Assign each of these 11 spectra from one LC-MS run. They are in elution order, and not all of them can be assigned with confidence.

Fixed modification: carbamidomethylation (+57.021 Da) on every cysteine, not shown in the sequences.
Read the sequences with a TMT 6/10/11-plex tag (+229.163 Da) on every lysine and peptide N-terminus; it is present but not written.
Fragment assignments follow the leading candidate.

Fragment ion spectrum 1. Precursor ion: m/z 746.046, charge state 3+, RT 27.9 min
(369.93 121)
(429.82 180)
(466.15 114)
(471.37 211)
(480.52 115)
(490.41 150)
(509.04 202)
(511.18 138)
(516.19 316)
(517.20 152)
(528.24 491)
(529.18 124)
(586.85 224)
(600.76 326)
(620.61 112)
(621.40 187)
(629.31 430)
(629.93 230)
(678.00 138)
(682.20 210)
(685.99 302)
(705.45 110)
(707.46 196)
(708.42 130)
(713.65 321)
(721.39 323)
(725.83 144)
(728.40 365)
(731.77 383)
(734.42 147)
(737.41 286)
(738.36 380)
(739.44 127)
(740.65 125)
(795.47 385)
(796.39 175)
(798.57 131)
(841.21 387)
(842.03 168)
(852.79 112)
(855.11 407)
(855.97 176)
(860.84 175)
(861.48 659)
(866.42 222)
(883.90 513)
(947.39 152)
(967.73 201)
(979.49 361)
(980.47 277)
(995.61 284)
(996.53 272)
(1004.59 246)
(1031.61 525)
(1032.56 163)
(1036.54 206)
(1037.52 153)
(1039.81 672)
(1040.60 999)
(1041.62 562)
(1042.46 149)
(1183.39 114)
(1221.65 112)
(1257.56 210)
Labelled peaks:
ion	m/z
y6	528.24
y8 +PI	738.36
y9 +G	795.47
y10 +A	866.42
y11 +P[+15.9949]	979.49
y11 2+	490.41
y12 +G	1036.54
y19 2+	860.84
y21 2+ +GD	947.39
b3 +NGD	516.19
b6 2+ +RGE	429.82
b10 2+	600.76
b11 +G	1257.56
b11 2+	629.31
b12 2+ +P[+15.9949]	685.99
b13 2+ +A	721.39
b15 2+ +GP	798.57
b16 2+ +I	855.11
b17 2+ +G	883.90
b19 2+ +PA	967.73
b21 2+ +GA	1031.61
y6-NH3	511.18
y5 or b7-H2O 2+	471.37
y6 isotope	529.18
y8 isotope	739.44
y9 isotope	796.39
y11 isotope	980.47
y12 isotope	1037.52
Proposed peptide: NGDRGETGP[+15.9949]AGP[+15.9949]AGPIGPAGAR - 70%

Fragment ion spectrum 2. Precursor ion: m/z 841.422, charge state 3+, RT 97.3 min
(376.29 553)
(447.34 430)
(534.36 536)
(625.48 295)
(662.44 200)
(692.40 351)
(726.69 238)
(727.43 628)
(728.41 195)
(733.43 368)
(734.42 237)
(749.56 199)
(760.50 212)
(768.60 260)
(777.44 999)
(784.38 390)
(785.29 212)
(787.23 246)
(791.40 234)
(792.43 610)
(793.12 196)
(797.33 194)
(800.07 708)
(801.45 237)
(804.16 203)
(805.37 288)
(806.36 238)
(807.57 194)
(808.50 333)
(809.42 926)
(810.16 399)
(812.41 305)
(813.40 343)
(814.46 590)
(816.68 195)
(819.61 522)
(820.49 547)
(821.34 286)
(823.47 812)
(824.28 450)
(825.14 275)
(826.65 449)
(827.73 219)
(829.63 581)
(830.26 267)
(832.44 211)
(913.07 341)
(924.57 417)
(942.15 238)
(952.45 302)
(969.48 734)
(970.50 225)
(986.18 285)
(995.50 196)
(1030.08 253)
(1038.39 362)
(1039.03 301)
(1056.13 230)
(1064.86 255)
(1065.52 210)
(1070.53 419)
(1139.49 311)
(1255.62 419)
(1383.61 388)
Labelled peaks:
ion	m/z
y1 +K	376.29
y2 +A	447.34
y3 +S	534.36
y4 +Q	662.44
y5 +D	777.44
y6 +M[+15.9949]	924.57
y8 +NT	1139.49
y11 2+ +GQQ	726.69
b5	727.43
b7 +IE	969.48
b8 +T	1070.53
b10 +GQ	1255.62
b11 +Q	1383.61
b11 2+	692.40
b12 2+ +N	749.56
b13 2+ +T	800.07
b17 2+	1038.39
y5-NH3	760.50
y9-H2O 2+	625.48
y12-H2O 2+	768.60
b16-H2O 2+	986.18
b5 isotope	728.41
b7 isotope	970.50
Proposed peptide: PGDDIIETGQQNTM[+15.9949]DQSAK - 99%

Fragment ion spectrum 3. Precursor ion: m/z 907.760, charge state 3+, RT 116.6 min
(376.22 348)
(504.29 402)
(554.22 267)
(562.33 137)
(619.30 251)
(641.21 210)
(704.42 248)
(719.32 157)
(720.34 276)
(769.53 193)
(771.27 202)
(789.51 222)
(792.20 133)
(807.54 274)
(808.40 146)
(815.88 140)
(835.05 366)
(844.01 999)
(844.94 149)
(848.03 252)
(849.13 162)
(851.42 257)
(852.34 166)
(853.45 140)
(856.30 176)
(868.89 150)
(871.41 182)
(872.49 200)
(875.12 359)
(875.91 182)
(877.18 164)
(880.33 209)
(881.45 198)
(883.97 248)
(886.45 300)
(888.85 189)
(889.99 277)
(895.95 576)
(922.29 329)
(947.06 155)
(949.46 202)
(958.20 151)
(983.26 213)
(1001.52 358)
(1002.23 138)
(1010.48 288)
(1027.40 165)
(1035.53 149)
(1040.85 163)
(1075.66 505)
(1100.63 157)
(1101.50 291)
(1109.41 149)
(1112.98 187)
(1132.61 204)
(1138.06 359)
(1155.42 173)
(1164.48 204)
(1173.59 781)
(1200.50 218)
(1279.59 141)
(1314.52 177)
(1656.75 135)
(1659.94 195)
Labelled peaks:
ion	m/z
y1 +K	376.22
y3 +GA	504.29
y4 +D	619.30
y5 +T	720.34
y6 +S	807.54
y7 +D	922.29
y8 +L	1035.53
y14 2+	886.45
b8	1200.50
b9 +N	1314.52
b12 2+ +DQE	844.01
b14 2+ +LD	958.20
b15 2+ +S	1001.52
b17 2+ +TD	1109.41
b18 2+ +G	1138.06
b19 2+ +A	1173.59
b12-H2O 2+	835.05
b17-H2O 2+	1100.63
b4 or y11 2+	704.42
y9 or b19-H2O 2+	1164.48
y6 isotope	808.40
Proposed peptide: LM[+15.9949]TIMDSM[+31.9898]NDQELDSTDGAK - 60%; or LM[+15.9949]TIM[+31.9898]DSMNDQELDSTDGAK - 15%; or LMTIM[+15.9949]DSM[+31.9898]NDQELDSTDGAK - 10%
Positional isomers that this scan does not fully resolve.

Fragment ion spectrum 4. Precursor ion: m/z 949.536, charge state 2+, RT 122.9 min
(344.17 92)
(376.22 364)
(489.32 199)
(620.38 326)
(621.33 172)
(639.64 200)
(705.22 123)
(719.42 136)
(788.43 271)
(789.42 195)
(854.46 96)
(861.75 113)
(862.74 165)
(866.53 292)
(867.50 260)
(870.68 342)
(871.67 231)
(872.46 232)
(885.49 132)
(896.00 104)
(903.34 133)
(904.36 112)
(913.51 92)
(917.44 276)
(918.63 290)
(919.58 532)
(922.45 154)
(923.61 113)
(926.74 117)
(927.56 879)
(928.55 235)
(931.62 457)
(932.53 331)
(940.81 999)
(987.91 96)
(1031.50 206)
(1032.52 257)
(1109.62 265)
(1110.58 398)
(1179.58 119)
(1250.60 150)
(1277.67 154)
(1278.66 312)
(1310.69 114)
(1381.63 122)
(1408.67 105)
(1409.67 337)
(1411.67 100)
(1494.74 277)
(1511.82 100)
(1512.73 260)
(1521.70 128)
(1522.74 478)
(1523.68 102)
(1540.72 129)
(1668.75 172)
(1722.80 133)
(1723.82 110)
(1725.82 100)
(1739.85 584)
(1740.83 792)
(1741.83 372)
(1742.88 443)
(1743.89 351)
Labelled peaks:
ion	m/z
y1 +K	376.22
y2 +L	489.32
y3 +M	620.38
y4 +V	719.42
y5 +F	866.53
y7 +N[+0.9840]E	1110.58
y9 +AE	1310.69
y10 +T	1411.67
y11 +T	1512.73
b5	788.43
b6 +N[+0.9840]	903.34
b7 +E	1032.52
b8 +F	1179.58
b9 +V	1278.66
b10 +M	1409.67
b11 +L	1522.74
b6-H2O	885.49
a9	1250.60
a10	1381.63
y11-H2O or a11	1494.74
precursor-H2O 2+	940.81
y3 isotope	621.33
b11 isotope	1523.68
Proposed peptide: RTTAEN[+0.9840]EFVMLK - 60%; or RTTAENEFVMLK picked at isotope +1 - 30%
Either deamidation, or the instrument picked a heavier isotope.

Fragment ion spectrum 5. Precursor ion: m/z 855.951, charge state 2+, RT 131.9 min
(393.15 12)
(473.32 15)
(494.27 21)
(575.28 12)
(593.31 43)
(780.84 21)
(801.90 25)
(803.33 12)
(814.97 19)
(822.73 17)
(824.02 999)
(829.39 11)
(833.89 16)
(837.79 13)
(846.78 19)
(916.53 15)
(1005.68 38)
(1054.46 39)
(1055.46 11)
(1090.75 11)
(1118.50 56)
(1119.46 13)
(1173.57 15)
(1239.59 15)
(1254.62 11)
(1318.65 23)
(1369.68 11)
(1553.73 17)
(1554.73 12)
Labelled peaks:
ion	m/z
y9	1118.50
y11 +TV	1318.65
b1 +Y	393.15
b2 +T	494.27
b3 +V	593.31
b6 +PLI	916.53
b3-H2O	575.28
y9 isotope	1119.46
Proposed peptide: YTVPLIQEM[+15.9949]ESR - 90%

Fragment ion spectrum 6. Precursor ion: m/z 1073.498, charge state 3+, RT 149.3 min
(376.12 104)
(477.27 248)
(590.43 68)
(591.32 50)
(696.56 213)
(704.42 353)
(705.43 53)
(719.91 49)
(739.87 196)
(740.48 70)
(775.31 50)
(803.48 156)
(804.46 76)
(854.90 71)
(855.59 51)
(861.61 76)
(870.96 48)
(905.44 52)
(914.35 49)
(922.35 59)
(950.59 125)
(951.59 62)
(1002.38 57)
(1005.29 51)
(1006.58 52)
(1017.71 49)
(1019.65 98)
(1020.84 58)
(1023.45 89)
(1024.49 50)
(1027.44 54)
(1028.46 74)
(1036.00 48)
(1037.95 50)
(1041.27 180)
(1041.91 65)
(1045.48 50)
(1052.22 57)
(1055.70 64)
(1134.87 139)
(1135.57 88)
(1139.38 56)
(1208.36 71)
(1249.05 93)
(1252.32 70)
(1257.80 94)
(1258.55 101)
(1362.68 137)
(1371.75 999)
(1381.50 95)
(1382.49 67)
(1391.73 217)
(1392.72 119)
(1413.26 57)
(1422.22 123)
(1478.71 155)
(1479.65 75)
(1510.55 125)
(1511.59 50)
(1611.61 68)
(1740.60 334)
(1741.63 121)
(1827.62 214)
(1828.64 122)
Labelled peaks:
ion	m/z
y1 +K	376.12
y2 +T	477.27
y3 +I	590.43
y4 +N	704.42
y5 +V	803.48
y6 +F	950.59
y10	1391.73
y10 2+	696.56
y11 +S	1478.71
y11 2+	739.87
y13 2+ +TE	854.90
y16 2+ +N[+0.9840]EE	1041.27
b6	922.35
b7 +T	1023.45
b9 +NN[+0.9840]	1252.32
b10 +E	1381.50
b11 +E	1510.55
b12 +T	1611.61
b13 +E	1740.60
b13 2+	870.96
b14 +S	1827.62
b14 2+	914.35
b16 2+ +PS	1006.58
b18 2+ +QE	1134.87
b19 2+ +F	1208.36
b20 2+ +V	1257.80
b22 2+ +NI	1371.75
b23 2+ +T	1422.22
b5-H2O	775.31
b7-H2O	1005.29
b20-H2O 2+	1249.05
b22-H2O 2+	1362.68
b23-H2O 2+	1413.26
y4 isotope	705.43
y6 isotope	951.59
b7 isotope	1024.49
b10 isotope	1382.49
y10 isotope	1392.72
y11 isotope	1479.65
b11 isotope	1511.59
b13 isotope	1741.63
b14 isotope	1828.64
Proposed peptide: DVM[+15.9949]SDETNN[+0.9840]EETESPSQEFVNITK - 55%; or DVM[+15.9949]SDETN[+0.9840]NEETESPSQEFVNITK - 40%
Positional isomers that this scan does not fully resolve.

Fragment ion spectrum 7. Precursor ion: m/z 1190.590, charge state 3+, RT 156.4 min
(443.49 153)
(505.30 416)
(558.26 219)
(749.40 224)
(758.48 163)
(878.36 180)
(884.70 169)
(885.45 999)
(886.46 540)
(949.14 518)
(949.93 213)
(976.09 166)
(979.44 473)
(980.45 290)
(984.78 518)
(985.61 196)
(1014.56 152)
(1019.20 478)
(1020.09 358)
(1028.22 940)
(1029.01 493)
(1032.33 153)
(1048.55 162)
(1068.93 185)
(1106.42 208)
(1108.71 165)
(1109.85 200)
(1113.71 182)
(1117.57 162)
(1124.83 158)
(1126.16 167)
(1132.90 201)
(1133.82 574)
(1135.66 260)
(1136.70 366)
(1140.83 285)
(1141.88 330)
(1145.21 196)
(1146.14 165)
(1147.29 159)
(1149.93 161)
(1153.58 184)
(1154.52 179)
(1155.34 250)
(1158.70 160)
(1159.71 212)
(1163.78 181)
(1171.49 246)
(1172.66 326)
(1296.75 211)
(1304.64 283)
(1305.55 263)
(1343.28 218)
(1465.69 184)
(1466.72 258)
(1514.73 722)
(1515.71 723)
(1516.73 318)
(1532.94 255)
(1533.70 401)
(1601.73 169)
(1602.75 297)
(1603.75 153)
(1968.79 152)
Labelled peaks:
ion	m/z
y2 +EK	505.30
y4 +ED	749.40
y5 +E	878.36
y6 +T	979.44
y9 +DPI	1304.64
y11 +PL	1514.73
y12 +S	1601.73
b3 +RGD	558.26
b6 +VLD	885.45
b6 2+	443.49
b7 +Y	1048.55
b8 +S	1135.66
b12	1465.69
b15 2+ +STN	884.70
b16 2+ +E	949.14
b17 2+ +A	984.78
b18 2+ +S	1028.22
b20 2+ +PL	1132.90
b27 2+	1532.94
y8-H2O	1171.49
b8-H2O	1117.57
b18-H2O 2+	1019.20
b6 isotope	886.46
y6 isotope	980.45
y9 isotope	1305.55
y11 isotope	1515.71
Proposed peptide: RGDVLDYSSSGVSTNEASPLDPITEEDEK picked at isotope +1 - 90%

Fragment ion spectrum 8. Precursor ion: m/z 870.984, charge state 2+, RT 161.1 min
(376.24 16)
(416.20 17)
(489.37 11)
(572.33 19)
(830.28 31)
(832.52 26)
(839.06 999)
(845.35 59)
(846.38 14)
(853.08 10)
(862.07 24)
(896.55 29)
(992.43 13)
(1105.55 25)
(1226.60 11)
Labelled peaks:
ion	m/z
y1 +K	376.24
y2 +L	489.37
y5 +FIM[+15.9949]	896.55
y8 +TND	1226.60
b2 +GE	416.20
b6	845.35
b7 +F	992.43
b8 +I	1105.55
precursor-H2O 2+	862.07
b6 isotope	846.38
Proposed peptide: GEVTNDFIM[+15.9949]LK - 90%

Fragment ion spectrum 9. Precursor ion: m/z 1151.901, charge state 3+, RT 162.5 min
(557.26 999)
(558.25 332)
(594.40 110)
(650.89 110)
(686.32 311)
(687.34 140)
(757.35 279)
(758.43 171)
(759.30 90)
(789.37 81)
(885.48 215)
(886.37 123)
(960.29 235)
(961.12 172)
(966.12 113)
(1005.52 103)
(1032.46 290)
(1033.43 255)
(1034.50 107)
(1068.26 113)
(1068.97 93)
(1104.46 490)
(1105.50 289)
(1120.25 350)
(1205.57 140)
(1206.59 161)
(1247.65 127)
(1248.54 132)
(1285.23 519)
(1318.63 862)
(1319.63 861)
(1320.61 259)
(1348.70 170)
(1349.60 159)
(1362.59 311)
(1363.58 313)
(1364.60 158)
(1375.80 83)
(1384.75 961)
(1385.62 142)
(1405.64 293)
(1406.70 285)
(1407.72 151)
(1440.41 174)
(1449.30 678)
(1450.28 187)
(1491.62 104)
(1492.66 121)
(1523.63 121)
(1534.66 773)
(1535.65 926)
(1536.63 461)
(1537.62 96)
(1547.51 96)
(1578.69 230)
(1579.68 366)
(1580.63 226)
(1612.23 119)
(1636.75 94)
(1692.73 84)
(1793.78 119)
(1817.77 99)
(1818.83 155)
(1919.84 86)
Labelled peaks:
ion	m/z
y5	557.26
y6 +E	686.32
y7 +A	757.35
y8 +Q	885.48
y9 +F	1032.46
y11 +SQ[+0.9840]	1248.54
y12 +T	1349.60
y14 +SS	1523.63
y15 +L	1636.75
y18 +PSV	1919.84
y18 2+	960.29
y20 2+ +SE	1068.97
b5	789.37
b7 +SE	1005.52
b8 +V	1104.46
b9 +T	1205.57
b10 +L	1318.63
b11 +S	1405.64
b12 +E	1534.66
b15 +PSV	1817.77
b16 2+ +L	966.12
b22 2+	1285.23
b24 2+ +QA	1384.75
b25 2+ +E	1449.30
b27 2+ +PV	1547.51
b28 2+ +E	1612.23
b24-H2O 2+	1375.80
y5 isotope	558.25
y6 isotope	687.34
y7 isotope	758.43
y8 isotope	886.37
b8 isotope	1105.50
b10 isotope	1319.63
b11 isotope	1406.70
Proposed peptide: SDTQQSEVTLSEPSVLSSTSQ[+0.9840]FQAEPVEGR - 65%; or SDTQQSEVTLSEPSVLSSTSQFQ[+0.9840]AEPVEGR - 10%
Positional isomers that this scan does not fully resolve.

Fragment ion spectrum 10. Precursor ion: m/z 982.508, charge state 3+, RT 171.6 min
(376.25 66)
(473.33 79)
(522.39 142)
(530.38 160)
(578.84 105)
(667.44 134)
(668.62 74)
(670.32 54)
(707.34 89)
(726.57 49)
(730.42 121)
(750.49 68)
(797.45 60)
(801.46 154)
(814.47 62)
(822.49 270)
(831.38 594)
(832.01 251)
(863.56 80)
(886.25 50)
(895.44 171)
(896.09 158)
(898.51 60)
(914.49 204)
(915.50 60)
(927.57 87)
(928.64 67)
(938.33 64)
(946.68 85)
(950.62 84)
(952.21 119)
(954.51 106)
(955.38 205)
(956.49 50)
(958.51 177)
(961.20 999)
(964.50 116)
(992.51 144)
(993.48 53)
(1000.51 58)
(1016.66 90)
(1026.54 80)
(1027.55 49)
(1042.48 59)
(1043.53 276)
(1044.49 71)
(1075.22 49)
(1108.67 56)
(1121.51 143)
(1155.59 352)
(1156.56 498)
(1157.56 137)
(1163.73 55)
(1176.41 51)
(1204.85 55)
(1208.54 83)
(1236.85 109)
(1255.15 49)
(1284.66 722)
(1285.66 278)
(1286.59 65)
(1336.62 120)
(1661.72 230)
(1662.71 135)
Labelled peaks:
ion	m/z
y1 +K	376.25
y4 +SED	707.34
y7 +GLD	992.51
y8 +E	1121.51
y10 +SQ	1336.62
y11 2+ +N[+0.9840]	726.57
y13 +PL	1661.72
y13 2+	831.38
y14 2+ +Q	895.44
y15 2+ +I	952.21
y16 2+ +E	1016.66
y18 2+ +AL	1108.67
b5	730.42
b6 +A	801.46
b7 +L	914.49
b8 +E	1043.53
b8 2+	522.39
b9 +I	1156.56
b9 2+	578.84
b10 +Q	1284.66
b20 2+	1163.73
y2-H2O	473.33
b8-NH3	1026.54
y5 or y13-H2O 2+	822.49
b7 isotope	915.50
y7 isotope	993.48
b8-NH3 isotope	1027.55
b8 isotope	1044.49
b9 isotope	1157.56
y13 isotope	1662.71
Proposed peptide: TQDGVALEIQPLN[+0.9840]SQEGLDSEDK - 90%

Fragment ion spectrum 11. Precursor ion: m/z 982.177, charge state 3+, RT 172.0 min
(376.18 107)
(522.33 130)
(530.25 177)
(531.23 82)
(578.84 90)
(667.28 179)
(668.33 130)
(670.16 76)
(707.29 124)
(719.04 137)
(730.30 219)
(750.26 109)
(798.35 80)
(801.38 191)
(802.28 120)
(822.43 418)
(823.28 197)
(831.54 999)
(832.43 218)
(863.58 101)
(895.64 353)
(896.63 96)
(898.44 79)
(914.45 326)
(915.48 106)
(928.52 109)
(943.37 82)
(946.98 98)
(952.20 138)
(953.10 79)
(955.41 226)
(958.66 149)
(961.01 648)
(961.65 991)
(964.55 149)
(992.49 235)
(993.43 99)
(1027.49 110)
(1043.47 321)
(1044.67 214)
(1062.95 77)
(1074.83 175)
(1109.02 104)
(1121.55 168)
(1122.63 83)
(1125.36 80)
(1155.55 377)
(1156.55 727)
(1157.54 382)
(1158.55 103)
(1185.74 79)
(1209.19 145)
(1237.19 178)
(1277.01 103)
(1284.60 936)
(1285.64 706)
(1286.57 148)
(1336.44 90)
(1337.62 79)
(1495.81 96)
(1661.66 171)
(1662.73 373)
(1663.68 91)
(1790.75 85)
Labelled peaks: no ion series assigned
Proposed peptide: no peptide assigned

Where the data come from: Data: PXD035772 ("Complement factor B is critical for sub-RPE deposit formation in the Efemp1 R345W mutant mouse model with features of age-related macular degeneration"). Species of origin: Mus musculus. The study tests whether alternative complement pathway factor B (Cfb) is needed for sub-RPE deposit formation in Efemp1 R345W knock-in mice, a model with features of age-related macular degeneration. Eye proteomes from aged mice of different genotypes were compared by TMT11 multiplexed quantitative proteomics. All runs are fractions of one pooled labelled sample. Proteins were proteolysed with trypsin. Precursors were fragmented using CID; instrument: Orbitrap Fusion Lumos. The fragment scans are low resolution (about ±0.5 m/z).